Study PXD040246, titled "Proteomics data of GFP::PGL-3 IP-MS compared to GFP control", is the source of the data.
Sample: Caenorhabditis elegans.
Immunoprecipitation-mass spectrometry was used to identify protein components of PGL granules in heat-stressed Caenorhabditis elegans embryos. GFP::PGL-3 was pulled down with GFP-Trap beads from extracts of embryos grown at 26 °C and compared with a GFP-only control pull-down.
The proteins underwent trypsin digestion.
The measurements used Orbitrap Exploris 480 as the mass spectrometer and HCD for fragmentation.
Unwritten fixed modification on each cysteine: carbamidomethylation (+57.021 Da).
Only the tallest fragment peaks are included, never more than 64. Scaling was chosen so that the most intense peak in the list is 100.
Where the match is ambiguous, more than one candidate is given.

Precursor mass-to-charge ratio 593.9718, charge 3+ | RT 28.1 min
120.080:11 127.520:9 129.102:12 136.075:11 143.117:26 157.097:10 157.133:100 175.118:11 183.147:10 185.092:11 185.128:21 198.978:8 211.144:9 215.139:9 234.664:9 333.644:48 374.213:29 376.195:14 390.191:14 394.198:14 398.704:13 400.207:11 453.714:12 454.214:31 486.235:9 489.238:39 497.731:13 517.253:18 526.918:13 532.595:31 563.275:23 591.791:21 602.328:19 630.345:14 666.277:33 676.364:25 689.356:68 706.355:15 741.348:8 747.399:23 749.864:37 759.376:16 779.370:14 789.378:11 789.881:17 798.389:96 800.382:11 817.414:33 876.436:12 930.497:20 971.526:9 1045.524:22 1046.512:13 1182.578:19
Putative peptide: ALPSTQHDIQSLDAQR (prob. 99%)
PTMs: none
Theoretical neutral mass: 1778.8911 Da
Mass error: +1.4 ppm
Intensity explained: 58%
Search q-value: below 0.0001
From protein: NTF2-related export protein (nxt-1, Q9U757)
Residues: 67-82
Precursor neutral mass: 1778.894 Da
Order not fixed by the main ion series: A1-L2, S4-Q6, A14-Q15
Identified fragments:
ion	m/z
internal PS-CO	157.097
a(2)	157.133
y(1)	175.118
internal LP-CO	183.147
internal PS	185.092
b(2)	185.128
internal LP	211.144
y(3)	374.213
y(7)-H2O++	400.207
y(4)	489.238
y(14)+++	532.595
y(10)++	591.791
y(5)	602.328
y(6)	689.356
y(13)-NH3++	741.348
y(13)++	749.864
y(14)-H2O++	789.378
y(14)-NH3++	789.881
y(14)++	798.389
y(7)-NH3	800.382
y(7)	817.414
y(8)	930.497
y(9)	1045.524
y(10)	1182.578